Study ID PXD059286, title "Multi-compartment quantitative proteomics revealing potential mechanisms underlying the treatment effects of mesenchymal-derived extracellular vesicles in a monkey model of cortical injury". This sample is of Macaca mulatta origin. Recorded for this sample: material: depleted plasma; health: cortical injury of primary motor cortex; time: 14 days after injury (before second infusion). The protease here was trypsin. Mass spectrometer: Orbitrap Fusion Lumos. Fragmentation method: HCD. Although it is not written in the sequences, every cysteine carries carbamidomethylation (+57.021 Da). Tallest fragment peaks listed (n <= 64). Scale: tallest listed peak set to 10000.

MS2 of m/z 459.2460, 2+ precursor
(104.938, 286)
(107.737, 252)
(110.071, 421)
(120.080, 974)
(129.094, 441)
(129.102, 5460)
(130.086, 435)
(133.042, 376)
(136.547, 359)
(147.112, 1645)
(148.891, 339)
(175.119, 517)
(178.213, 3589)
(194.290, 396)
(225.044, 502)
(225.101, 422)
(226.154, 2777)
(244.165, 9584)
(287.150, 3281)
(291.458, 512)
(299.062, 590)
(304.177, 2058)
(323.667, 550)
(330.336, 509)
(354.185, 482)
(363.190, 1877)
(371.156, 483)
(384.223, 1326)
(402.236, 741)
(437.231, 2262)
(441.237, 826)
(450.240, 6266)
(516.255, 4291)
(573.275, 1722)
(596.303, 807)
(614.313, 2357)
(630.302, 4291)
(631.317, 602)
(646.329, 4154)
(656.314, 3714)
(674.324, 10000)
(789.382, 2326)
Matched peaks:
imm F: 120.080
y1-H2O: 129.102
y1-NH3: 130.086
y1: 147.112
y2-H2O: 226.154
y2: 244.165
b2-NH3: 287.150
b2: 304.177
int. PDGT: 371.156
y4-H2O: 384.223
y4: 402.236
precursor-H2O++: 450.240
b4: 516.255
b5: 573.275
y6-H2O: 596.303
y6: 614.313
a6: 646.329
b6-H2O: 656.314
b6: 674.324
Ranking:
  FRPDGTPK: 99%
PTMs: none | Molecular formula: C41H64N12O12 | Error: +0.9 ppm | Bond coverage: 5 of 7 | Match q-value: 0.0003 | Taxon: Macaca mulatta | Measured neutral mass: 916.477 Da